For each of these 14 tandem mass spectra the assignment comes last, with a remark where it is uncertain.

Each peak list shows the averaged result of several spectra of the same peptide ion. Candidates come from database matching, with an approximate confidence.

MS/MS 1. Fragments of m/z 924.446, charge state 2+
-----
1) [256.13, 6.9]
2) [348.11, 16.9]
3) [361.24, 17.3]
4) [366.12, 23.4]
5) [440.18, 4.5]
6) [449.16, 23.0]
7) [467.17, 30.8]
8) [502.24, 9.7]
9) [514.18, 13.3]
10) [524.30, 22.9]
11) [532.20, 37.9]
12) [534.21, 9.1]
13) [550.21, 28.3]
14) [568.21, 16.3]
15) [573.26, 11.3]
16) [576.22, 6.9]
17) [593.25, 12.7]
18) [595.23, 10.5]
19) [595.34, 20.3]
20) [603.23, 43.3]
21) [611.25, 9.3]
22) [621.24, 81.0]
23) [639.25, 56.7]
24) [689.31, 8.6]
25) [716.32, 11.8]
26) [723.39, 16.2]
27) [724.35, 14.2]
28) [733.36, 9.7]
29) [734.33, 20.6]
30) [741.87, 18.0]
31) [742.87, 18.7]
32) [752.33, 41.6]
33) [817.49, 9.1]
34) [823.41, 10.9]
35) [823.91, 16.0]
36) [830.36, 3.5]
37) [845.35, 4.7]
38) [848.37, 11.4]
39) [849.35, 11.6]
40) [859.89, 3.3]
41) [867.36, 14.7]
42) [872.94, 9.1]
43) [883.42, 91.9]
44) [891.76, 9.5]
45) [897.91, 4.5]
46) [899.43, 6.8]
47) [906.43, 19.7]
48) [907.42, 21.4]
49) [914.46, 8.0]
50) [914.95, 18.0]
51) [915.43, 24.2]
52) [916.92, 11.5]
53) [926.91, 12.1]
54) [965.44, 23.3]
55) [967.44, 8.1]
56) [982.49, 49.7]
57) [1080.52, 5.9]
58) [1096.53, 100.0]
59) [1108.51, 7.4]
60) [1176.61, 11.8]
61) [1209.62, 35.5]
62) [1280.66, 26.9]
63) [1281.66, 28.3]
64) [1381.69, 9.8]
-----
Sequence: DSYTTALNVC[+57.0215]QAYTLK
Probability correct: 99%
Competing matches: n/a
Modifications: carbamidomethylation on C10 | Molecular formula: C80H126N20O28S
Assigned peaks: 361.24 -> y3, 524.30 -> y4, 595.34 -> y5, 723.39 -> y6, 883.42 -> y7, 982.49 -> y8, 1096.53 -> y9, 1209.62 -> y10, 1280.66 -> y11, 1381.69 -> y12, 741.87 -> y13++, 823.41 -> y14++, 366.12 -> b3, 467.17 -> b4, 568.21 -> b5, 639.25 -> b6, 752.33 -> b7, 965.44 -> b9, 733.36 -> y13-NH3++, 348.11 -> b3-H2O, 449.16 -> b4-H2O, 550.21 -> b5-H2O, 621.24 -> b6-H2O, 734.33 -> b7-H2O, 848.37 -> b8-H2O, 849.35 -> b8-NH3, 611.25 -> a6, 724.35 -> a7, 915.43 -> parent-H2O++, 823.91 -> y14++ isotope, 1281.66 -> y11 isotope

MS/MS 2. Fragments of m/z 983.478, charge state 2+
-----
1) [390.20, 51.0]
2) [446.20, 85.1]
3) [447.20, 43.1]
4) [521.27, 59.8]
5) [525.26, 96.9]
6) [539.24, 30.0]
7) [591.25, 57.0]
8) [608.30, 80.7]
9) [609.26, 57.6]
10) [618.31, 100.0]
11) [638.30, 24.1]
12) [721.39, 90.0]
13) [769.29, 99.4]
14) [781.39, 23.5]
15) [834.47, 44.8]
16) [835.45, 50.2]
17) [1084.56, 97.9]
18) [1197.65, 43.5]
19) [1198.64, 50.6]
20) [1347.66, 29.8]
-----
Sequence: AC[+57.0215]ITYC[+57.0215]ISYILSC[+57.0215]ITK
Probability correct: 99%
Competing matches: n/a
Modifications: carbamidomethylation on C2, carbamidomethylation on C6 and carbamidomethylation on C13 | Molecular formula: C86H140N20O26S3
Assigned peaks: 521.27 -> y4, 608.30 -> y5, 721.39 -> y6, 834.47 -> y7, 1084.56 -> y9, 1197.65 -> y10, 446.20 -> b4, 609.26 -> b5, 769.29 -> b6, 591.25 -> b5-H2O, 447.20 -> b4 isotope, 1198.64 -> y10 isotope

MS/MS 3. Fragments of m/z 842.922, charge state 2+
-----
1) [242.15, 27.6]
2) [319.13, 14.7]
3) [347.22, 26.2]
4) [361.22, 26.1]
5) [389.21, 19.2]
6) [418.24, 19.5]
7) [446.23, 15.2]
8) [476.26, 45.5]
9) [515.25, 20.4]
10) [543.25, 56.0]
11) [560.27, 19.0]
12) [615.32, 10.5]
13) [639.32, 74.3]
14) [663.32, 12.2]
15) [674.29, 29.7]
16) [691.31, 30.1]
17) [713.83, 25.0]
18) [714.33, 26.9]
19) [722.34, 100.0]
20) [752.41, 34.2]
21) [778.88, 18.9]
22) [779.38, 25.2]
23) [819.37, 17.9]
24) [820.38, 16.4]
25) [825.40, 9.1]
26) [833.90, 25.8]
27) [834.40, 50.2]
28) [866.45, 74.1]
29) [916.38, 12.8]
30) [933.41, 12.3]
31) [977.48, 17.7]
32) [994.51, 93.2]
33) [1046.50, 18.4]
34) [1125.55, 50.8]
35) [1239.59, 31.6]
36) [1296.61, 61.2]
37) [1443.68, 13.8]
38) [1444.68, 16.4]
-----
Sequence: AGIFGNMQNLYETVK
Probability correct: 99%
Competing matches: n/a
Modifications: none | Molecular formula: C75H117N19O23S
Assigned peaks: 347.22 -> y3, 476.26 -> y4, 639.32 -> y5, 752.41 -> y6, 866.45 -> y7, 994.51 -> y8, 1125.55 -> y9, 1239.59 -> y10, 1296.61 -> y11, 1443.68 -> y12, 722.34 -> y12++, 778.88 -> y13++, 242.15 -> b3, 389.21 -> b4, 446.23 -> b5, 560.27 -> b6, 691.31 -> b7, 819.37 -> b8, 933.41 -> b9, 1046.50 -> b10, 977.48 -> y8-NH3, 713.83 -> y12-NH3++, 543.25 -> b6-NH3, 674.29 -> b7-NH3, 916.38 -> b9-NH3, 361.22 -> a4, 418.24 -> a5, 663.32 -> a7, 833.90 -> parent-H2O++, 834.40 -> parent-NH3++, 319.13 -> int FGN, 714.33 -> y12-NH3++ isotope, 779.38 -> y13++ isotope, 820.38 -> b8 isotope, 1444.68 -> y12 isotope

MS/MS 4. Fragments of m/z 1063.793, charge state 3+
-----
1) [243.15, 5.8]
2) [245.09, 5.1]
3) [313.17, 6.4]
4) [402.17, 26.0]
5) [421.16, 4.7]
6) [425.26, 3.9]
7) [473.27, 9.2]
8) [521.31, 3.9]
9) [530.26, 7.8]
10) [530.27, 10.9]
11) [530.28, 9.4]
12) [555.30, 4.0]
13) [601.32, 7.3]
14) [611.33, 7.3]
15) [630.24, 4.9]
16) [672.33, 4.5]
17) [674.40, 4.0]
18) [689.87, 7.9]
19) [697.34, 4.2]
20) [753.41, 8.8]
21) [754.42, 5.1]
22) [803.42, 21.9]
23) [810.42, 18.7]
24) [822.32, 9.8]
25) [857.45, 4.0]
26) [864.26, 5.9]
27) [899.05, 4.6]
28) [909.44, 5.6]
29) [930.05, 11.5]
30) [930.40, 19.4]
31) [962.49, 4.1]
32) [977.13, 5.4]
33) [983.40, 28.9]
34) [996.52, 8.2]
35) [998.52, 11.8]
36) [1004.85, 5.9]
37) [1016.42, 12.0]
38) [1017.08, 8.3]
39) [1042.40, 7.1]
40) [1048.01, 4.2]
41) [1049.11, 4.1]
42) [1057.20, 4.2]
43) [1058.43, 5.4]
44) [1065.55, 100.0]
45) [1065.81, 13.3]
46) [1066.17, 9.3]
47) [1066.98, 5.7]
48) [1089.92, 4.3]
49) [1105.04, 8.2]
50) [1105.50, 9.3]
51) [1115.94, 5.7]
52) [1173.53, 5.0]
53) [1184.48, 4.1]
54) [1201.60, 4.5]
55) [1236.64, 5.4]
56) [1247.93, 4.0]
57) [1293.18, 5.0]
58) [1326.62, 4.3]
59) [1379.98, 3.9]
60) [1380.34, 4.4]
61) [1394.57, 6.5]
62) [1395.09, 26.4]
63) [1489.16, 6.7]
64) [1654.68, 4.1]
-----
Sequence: AAVC[+57.0215]PC[+57.0215]YC[+57.0215]DYDGYQDELLWGAAWLHR
Probability correct: 90%
Competing matches: n/a
Modifications: carbamidomethylation on C4, carbamidomethylation on C6 and carbamidomethylation on C8 | Molecular formula: C142H197N37O42S3
Assigned peaks: 425.26 -> y3, 611.33 -> y4, 753.41 -> y6, 810.42 -> y7, 996.52 -> y8, 555.30 -> y9++, 1184.48 -> y19++, 1394.57 -> y22++, 983.40 -> y23+++, 1016.42 -> y24+++, 402.17 -> b4, 822.32 -> b7, 754.42 -> y6 isotope

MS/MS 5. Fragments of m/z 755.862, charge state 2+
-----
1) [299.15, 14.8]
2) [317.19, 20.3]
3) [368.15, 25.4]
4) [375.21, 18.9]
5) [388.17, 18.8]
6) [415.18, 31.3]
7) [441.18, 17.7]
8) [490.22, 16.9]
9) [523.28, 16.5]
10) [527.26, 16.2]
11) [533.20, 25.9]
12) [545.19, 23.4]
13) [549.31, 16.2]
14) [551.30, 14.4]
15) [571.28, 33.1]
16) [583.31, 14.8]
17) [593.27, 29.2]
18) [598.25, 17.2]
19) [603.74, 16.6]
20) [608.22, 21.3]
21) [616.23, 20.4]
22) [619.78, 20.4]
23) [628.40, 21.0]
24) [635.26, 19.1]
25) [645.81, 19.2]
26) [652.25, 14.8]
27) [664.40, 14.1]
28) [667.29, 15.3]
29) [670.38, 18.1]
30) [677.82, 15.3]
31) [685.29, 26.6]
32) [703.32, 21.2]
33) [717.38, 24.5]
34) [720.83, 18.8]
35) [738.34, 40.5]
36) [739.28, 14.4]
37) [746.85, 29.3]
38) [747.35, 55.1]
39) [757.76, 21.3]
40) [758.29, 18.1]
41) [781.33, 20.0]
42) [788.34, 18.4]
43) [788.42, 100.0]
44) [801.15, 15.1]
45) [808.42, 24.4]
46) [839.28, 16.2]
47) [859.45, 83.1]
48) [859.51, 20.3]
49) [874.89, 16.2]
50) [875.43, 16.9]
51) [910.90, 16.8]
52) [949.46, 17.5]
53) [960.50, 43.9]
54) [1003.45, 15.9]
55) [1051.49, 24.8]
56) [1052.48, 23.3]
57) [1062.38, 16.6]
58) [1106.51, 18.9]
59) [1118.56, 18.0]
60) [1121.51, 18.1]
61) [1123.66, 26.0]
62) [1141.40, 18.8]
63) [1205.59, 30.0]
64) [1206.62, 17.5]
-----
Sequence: ASM[+15.9949]SGTTAATELGAAR
Probability correct: 90%
Competing matches: n/a
Modifications: oxidation on M3 | Molecular formula: C59H103N19O25S
Assigned peaks: 317.19 -> y3, 717.38 -> y7, 788.42 -> y8, 859.45 -> y9, 960.50 -> y10, 1118.56 -> y12, 1205.59 -> y13, 652.25 -> b7, 746.85 -> parent-H2O++

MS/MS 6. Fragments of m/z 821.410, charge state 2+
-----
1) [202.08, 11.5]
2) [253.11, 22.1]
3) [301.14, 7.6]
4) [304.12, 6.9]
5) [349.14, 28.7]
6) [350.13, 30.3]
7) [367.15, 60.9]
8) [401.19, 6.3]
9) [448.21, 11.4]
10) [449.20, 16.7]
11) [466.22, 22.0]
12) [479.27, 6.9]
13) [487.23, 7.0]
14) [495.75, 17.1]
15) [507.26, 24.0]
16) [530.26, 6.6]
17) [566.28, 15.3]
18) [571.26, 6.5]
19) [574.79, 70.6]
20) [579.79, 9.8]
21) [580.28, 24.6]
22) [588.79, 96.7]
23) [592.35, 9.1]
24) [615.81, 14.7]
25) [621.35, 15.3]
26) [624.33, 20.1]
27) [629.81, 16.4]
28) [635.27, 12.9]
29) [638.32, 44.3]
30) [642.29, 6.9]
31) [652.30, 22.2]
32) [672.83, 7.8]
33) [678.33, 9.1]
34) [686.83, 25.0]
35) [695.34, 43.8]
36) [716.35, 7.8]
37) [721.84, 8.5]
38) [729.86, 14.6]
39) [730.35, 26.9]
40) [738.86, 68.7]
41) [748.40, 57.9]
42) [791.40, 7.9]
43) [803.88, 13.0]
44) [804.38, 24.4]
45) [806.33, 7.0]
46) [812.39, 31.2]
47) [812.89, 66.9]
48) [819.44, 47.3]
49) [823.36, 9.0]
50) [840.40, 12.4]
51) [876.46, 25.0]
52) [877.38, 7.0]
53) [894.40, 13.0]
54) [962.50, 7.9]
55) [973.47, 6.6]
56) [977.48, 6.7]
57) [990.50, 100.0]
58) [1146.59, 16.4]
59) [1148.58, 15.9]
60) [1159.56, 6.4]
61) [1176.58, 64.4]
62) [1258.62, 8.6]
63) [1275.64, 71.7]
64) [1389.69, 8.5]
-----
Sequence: AQGLHIQAGNWVNSF
Probability correct: 99%
Competing matches: n/a
Modifications: none | Molecular formula: C74H108N22O21
Assigned peaks: 253.11 -> y2, 367.15 -> y3, 466.22 -> y4, 652.30 -> y5, 823.36 -> y7, 894.40 -> y8, 507.26 -> b5, 748.40 -> b7, 819.44 -> b8, 876.46 -> b9, 990.50 -> b10, 495.75 -> b10++, 1176.58 -> b11, 588.79 -> b11++, 1275.64 -> b12, 638.32 -> b12++, 1389.69 -> b13, 695.34 -> b13++, 738.86 -> b14++, 349.14 -> y3-H2O, 350.13 -> y3-NH3, 448.21 -> y4-H2O, 449.20 -> y4-NH3, 635.27 -> y5-NH3, 806.33 -> y7-NH3, 877.38 -> y8-NH3, 973.47 -> b10-NH3, 1159.56 -> b11-NH3, 579.79 -> b11-H2O++, 580.28 -> b11-NH3++, 1258.62 -> b12-NH3, 629.81 -> b12-NH3++, 686.83 -> b13-NH3++, 729.86 -> b14-H2O++, 730.35 -> b14-NH3++, 479.27 -> a5, 962.50 -> a10, 1148.58 -> a11, 812.39 -> parent-H2O++, 812.89 -> parent-NH3++, 202.08 -> int NS, 301.14 -> int VNS, 487.23 -> int WVNS

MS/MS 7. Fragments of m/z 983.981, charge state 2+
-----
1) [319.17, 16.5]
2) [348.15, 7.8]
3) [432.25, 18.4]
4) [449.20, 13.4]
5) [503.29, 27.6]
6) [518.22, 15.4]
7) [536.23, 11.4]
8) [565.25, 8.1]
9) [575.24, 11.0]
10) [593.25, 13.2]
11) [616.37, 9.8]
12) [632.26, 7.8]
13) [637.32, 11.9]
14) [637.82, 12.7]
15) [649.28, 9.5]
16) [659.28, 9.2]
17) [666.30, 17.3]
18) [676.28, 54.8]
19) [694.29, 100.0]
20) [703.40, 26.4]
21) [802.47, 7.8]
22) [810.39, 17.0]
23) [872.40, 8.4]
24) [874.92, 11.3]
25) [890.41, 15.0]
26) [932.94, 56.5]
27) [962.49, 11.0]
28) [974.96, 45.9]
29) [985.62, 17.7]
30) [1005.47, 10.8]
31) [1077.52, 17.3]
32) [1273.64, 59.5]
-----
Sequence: AFETSGTPVDC[+57.0215]VSLALSGR
Probability correct: 99%
Competing matches: n/a
Modifications: carbamidomethylation on C11 | Molecular formula: C83H135N23O30S
Assigned peaks: 319.17 -> y3, 432.25 -> y4, 503.29 -> y5, 616.37 -> y6, 703.40 -> y7, 802.47 -> y8, 962.49 -> y9, 1077.52 -> y10, 1273.64 -> y12, 637.32 -> y12++, 810.39 -> y16++, 874.92 -> y17++, 348.15 -> b3, 449.20 -> b4, 536.23 -> b5, 593.25 -> b6, 694.29 -> b7, 890.41 -> b9, 518.22 -> b5-H2O, 575.24 -> b6-H2O, 676.28 -> b7-H2O, 872.40 -> b9-H2O, 565.25 -> a6, 666.30 -> a7, 974.96 -> parent-H2O++, 637.82 -> y12++ isotope

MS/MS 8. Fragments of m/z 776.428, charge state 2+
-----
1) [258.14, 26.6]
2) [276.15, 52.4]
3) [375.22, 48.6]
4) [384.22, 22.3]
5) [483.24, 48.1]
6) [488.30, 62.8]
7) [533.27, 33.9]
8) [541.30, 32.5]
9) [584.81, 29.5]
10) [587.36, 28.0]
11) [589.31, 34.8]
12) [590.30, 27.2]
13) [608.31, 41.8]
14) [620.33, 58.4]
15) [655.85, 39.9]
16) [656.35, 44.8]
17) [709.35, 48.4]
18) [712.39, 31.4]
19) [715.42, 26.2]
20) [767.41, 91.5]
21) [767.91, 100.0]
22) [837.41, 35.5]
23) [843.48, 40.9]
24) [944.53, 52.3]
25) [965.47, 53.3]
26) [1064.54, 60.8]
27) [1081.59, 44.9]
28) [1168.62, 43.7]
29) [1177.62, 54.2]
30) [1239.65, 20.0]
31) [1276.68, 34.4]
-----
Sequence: AGLAASHTQQVLVEK
Probability correct: 99%
Competing matches: n/a
Modifications: none | Molecular formula: C67H114N20O22
Assigned peaks: 276.15 -> y2, 375.22 -> y3, 488.30 -> y4, 587.36 -> y5, 715.42 -> y6, 843.48 -> y7, 944.53 -> y8, 1081.59 -> y9, 541.30 -> y9++, 1168.62 -> y10, 584.81 -> y10++, 1239.65 -> y11, 620.33 -> y11++, 655.85 -> y12++, 712.39 -> y13++, 384.22 -> b5, 608.31 -> b7, 709.35 -> b8, 837.41 -> b9, 965.47 -> b10, 483.24 -> b10++, 1064.54 -> b11, 1177.62 -> b12, 589.31 -> b12++, 1276.68 -> b13, 258.14 -> y2-H2O, 767.41 -> parent-H2O++, 767.91 -> parent-NH3++, 656.35 -> y12++ isotope

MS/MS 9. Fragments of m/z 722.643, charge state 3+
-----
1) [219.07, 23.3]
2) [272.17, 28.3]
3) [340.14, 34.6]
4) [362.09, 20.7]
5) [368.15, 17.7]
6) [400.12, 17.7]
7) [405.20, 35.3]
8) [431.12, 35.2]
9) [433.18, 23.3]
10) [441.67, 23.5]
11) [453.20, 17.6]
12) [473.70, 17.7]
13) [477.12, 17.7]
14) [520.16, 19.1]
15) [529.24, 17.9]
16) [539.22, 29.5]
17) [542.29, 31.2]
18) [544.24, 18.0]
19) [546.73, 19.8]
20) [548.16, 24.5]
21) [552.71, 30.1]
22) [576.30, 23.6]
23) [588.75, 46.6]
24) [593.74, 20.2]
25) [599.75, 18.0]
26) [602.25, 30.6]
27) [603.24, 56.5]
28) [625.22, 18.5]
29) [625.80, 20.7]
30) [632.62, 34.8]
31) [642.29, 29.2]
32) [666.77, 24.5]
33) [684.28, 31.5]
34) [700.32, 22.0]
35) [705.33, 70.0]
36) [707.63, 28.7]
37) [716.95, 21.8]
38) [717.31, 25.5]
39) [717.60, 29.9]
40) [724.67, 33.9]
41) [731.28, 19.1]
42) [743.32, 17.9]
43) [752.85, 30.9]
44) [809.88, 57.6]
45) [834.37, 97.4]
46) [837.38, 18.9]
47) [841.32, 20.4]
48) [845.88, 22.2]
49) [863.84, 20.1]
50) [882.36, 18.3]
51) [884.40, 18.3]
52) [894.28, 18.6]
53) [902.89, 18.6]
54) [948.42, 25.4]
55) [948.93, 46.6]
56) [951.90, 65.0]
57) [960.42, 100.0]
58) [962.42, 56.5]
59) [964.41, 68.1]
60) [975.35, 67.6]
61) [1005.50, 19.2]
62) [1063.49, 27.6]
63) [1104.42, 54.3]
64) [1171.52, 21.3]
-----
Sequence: DMDDANGKQEVEEETAQEK
Probability correct: 99%
Competing matches: n/a
Modifications: none | Molecular formula: C85H136N24O40S
Assigned peaks: 576.30 -> y5, 705.33 -> y6, 834.37 -> y7, 752.85 -> y13++, 809.88 -> y14++, 902.89 -> y16++, 960.42 -> y17++, 684.28 -> y18+++, 362.09 -> b3, 477.12 -> b4, 548.16 -> b5, 975.35 -> b9, 1104.42 -> b10, 552.71 -> b10++, 602.25 -> b11++, 666.77 -> b12++, 731.28 -> b13++, 473.70 -> y8-NH3++, 951.90 -> y17-NH3++, 593.74 -> b11-NH3++, 219.07 -> a2, 520.16 -> a5, 716.95 -> parent-NH3+++

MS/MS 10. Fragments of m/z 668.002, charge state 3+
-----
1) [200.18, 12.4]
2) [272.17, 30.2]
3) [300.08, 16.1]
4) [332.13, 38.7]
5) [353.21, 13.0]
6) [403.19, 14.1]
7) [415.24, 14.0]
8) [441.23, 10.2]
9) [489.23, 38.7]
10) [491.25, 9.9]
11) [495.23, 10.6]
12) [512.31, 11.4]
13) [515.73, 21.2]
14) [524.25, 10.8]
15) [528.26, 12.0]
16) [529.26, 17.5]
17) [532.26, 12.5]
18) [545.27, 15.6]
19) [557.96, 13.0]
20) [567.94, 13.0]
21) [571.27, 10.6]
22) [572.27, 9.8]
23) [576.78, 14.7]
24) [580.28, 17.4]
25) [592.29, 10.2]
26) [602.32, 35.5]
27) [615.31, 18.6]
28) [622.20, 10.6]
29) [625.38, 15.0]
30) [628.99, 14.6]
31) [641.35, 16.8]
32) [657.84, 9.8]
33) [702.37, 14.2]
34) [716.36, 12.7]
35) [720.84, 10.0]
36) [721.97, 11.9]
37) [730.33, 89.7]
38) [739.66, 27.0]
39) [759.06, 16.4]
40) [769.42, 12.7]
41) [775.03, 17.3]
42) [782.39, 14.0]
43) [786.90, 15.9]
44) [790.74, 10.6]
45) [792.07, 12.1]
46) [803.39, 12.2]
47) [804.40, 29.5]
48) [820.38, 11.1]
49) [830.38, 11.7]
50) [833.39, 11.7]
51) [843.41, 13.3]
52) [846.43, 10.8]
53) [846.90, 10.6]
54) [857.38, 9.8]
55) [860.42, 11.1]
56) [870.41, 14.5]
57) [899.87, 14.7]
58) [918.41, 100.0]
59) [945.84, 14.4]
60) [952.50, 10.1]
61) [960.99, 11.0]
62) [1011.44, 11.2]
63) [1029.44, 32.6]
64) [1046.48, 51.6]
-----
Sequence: AMEVLADILQN[+0.9840]SNLDQAR
Probability correct: 95%
Competing matches: n/a
Modifications: deamidation on N11 | Molecular formula: C83H140N24O31S
Assigned peaks: 489.23 -> y4, 602.32 -> y5, 716.36 -> y6, 803.39 -> y7, 918.41 -> y8, 1046.48 -> y9, 580.28 -> y10++, 332.13 -> b3, 615.31 -> b6, 730.33 -> b7, 843.41 -> b8, 1029.44 -> y9-NH3, 571.27 -> y10-H2O++, 720.84 -> y13-H2O++

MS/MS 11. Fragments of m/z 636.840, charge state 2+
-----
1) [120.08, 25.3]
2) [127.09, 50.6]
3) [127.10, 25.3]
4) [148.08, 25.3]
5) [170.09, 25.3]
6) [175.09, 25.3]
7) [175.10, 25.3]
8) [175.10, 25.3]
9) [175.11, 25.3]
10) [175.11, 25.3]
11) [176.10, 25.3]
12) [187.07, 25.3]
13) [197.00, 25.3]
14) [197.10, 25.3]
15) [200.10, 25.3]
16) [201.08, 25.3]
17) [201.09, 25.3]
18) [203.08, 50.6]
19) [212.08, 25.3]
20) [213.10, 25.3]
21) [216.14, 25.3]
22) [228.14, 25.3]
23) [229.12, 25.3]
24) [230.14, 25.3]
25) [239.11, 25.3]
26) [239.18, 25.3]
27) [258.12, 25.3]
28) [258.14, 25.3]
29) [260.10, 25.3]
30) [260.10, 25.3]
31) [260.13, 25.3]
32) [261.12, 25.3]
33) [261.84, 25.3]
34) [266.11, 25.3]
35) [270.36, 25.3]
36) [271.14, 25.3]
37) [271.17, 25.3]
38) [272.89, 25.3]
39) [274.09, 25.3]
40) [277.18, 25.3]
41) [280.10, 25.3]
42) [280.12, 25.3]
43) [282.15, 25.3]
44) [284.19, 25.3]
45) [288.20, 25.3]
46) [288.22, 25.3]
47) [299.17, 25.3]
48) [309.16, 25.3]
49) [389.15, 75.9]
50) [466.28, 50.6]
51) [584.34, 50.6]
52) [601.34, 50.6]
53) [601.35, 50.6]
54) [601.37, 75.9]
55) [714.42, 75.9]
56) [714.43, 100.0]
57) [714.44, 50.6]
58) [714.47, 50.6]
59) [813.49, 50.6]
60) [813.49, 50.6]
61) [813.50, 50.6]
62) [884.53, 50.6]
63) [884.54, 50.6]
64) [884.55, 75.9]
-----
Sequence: AMGEAVLGQQLR
Probability correct: 99%
Competing matches: n/a
Modifications: none | Molecular formula: C53H93N17O17S
Assigned peaks: 175.11 -> y1, 288.20 -> y2, 601.34 -> y5, 714.43 -> y6, 813.49 -> y7, 884.53 -> y8, 203.08 -> b2, 260.10 -> b3, 389.15 -> b4, 271.17 -> y2-NH3, 584.34 -> y5-NH3, 175.09 -> a2, 299.17 -> int LGQ

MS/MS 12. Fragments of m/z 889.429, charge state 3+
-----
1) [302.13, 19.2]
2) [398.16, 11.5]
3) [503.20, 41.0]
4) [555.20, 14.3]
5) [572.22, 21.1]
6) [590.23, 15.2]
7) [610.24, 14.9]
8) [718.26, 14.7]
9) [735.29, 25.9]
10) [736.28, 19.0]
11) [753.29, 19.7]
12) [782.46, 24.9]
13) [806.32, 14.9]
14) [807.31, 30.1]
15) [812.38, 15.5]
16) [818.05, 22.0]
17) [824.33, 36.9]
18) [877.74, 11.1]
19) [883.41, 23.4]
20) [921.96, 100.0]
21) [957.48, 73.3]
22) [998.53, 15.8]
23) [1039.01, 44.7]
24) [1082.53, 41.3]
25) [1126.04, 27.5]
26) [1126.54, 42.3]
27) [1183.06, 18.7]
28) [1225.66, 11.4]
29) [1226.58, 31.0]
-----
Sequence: DVSNSSYAPEYDIGGITDPFLHIR
Probability correct: 90%
Competing matches: n/a
Modifications: none | Molecular formula: C119H176N30O40
Assigned peaks: 782.46 -> y6, 998.53 -> y8, 1225.66 -> y11, 921.96 -> y16++, 957.48 -> y17++, 1039.01 -> y18++, 1082.53 -> y19++, 1126.04 -> y20++, 1183.06 -> y21++, 1226.58 -> y22++, 818.05 -> y22+++, 302.13 -> b3, 503.20 -> b5, 590.23 -> b6, 753.29 -> b7, 824.33 -> b8, 398.16 -> b4-H2O, 572.22 -> b6-H2O, 735.29 -> b7-H2O, 806.32 -> b8-H2O, 807.31 -> b8-NH3, 883.41 -> parent-H2O+++, 736.28 -> b7-H2O isotope, 1126.54 -> y20++ isotope

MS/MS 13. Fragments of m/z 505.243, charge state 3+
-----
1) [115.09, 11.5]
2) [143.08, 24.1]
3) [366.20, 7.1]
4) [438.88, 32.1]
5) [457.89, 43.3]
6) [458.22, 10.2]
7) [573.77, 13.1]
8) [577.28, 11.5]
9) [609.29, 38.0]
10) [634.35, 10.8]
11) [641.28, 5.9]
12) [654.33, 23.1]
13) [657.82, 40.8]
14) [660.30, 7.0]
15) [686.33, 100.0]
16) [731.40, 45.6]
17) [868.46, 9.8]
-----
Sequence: AAGPAM[+15.9949]MHPSEAVTK
Probability correct: 50%
Competing matches: AAGPAMM[+15.9949]HPSEAVTK (confidence 50%)
Assigned peaks (best match): 634.35 -> y6, 731.40 -> y7, 366.20 -> y7++, 868.46 -> y8, 573.77 -> y10++, 609.29 -> y11++, 657.82 -> y12++, 438.88 -> y12+++, 686.33 -> y13++, 457.89 -> y13+++, 143.08 -> b2, 654.33 -> y13-CH4SO++, 115.09 -> a2, 458.22 -> y13+++ isotope

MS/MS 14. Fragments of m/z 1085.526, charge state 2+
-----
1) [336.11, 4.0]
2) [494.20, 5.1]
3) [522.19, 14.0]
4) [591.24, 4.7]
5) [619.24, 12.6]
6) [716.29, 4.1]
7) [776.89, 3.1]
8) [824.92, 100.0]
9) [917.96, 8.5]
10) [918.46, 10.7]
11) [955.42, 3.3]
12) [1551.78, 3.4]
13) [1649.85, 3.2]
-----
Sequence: DGYWPPPAASSGADVDALGVPK
Probability correct: 60%
Competing matches: another sequence or form (confidence 40%)
Assigned peaks: 1551.78 -> y17, 824.92 -> y18++, 917.96 -> y19++, 336.11 -> b3, 522.19 -> b4, 619.24 -> b5, 716.29 -> b6, 955.42 -> b9, 494.20 -> a4, 591.24 -> a5, 918.46 -> y19++ isotope

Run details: Sampled organism(s): Zea mays. For these spectra the fragmentation method was CID.